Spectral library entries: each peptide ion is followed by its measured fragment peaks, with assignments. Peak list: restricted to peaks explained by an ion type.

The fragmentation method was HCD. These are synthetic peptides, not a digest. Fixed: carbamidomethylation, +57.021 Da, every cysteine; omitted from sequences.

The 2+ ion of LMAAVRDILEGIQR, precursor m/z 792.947
101.071:7 [imm. Q]
112.086:10 [imm. R-17]
175.118:79 [y1]
217.137:44 [a2]
242.148:7 [internal IQ]
245.132:42 [b2]
286.152:33 [y2-17]
303.175:8 [y2]
316.168:32 [b3]
387.205:19 [b4]
473.283:100 [y4]
585.309:9 [b11^2]
602.322:17 [y5]
635.371:10 [y11^2]
642.374:17 [b6]
662.367:9 [y12-17^2]
670.880:6 [y12^2]
671.385:9 [y12^2 iso1]
715.402:31 [y6]
740.380:8 [b7-17]
757.401:44 [b7]
783.942:41 [prec-18^2]
784.436:74 [prec-17^2]
828.496:54 [y7]
870.478:13 [b8]
926.508:8 [y8-17]
943.518:29 [y8]
983.570:25 [b9]
1082.594:36 [y9-17]
1084.615:17 [a10]
1112.612:64 [b10]
1169.634:38 [b11]
1181.665:21 [y10-17]
1252.691:24 [y11-17]
1254.719:18 [a12]
1282.722:38 [b12]
1323.740:23 [y12-17]
1410.770:41 [b13]
Posterior probability: 0.99

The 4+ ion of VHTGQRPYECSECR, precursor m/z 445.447
102.055:28 [imm. E]
110.071:47 [imm. H]
133.043:38 [imm. C(cam)]
136.075:17 [imm. Y]
158.092:7 [y1-17]
175.119:40 [y1]
209.139:19 [a2]
237.135:99 [b2]
239.113:8 [internal HT]
318.122:10 [y2-17]
335.149:100 [y2]
338.180:11 [b3]
340.185:15 [b6^2]
388.711:11 [b7^2]
461.239:20 [b8-18^2]
464.191:60 [y3]
470.243:48 [b8^2]
525.760:33 [b9-18^2]
533.213:19 [y4-18]
534.767:45 [b9^2]
551.225:78 [y4]
605.777:7 [b10-18^2]
711.254:15 [y5]
Posterior probability: 0.99

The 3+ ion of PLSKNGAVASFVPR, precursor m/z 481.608
120.081:25 [imm. F]
143.118:7 [internal AV-28]
159.076:5 [internal AS]
171.113:9 [internal AV]
173.128:6 [internal LS-28]
175.119:18 [y1]
183.149:40 [a2]
197.128:4 [internal VP]
201.123:5 [internal LS]
207.113:11 [internal SF-28]
211.144:17 [b2]
216.135:10 [internal SK]
235.108:9 [internal SF]
242.149:5 [internal AVA]
243.109:6 [internal NGA]
255.145:26 [y2-17]
272.171:30 [y2]
288.134:4 [internal ASF-18]
298.177:5 [b3]
303.172:4 [y5^2]
306.145:4 [internal ASF]
325.685:5 [b7-18^2]
326.177:17 [b7-17^2]
334.689:8 [b7^2]
371.240:30 [y3]
384.226:7 [b8^2]
518.309:44 [y4]
564.815:5 [y11-17^2]
573.322:4 [y11^2]
587.327:4 [y5-18]
597.335:3 [b6]
605.340:100 [y5]
608.328:6 [y12-17^2]
616.841:5 [y12^2]
640.373:4 [a7]
651.343:6 [b7-17]
658.369:8 [y6-18]
668.373:22 [b7]
673.385:5 [y13^2]
676.377:99 [y6]
767.442:11 [b8]
775.450:23 [y7]
846.482:3 [y8]
903.507:10 [y9]
1017.545:12 [y10]
Posterior probability: 0.99